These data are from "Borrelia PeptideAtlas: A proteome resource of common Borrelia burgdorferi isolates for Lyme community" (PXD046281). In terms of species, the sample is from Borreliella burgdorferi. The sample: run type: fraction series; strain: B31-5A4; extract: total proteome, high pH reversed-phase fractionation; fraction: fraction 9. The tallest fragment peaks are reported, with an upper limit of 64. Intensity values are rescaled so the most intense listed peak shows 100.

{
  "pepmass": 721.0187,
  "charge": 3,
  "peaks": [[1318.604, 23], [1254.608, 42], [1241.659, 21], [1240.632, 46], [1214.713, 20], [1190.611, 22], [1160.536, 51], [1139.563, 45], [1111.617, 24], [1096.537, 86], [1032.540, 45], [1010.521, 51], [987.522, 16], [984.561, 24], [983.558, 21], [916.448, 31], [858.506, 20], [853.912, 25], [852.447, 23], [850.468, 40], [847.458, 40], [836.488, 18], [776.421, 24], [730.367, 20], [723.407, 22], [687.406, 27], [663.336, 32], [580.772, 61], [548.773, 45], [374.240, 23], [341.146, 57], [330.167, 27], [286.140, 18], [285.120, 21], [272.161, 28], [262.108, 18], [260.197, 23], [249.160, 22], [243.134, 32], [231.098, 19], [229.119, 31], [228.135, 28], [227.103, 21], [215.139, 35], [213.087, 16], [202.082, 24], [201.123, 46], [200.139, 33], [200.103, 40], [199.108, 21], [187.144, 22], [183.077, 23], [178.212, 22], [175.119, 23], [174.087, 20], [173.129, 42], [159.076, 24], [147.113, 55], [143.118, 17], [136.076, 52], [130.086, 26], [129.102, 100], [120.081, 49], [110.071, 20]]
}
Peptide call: no confident match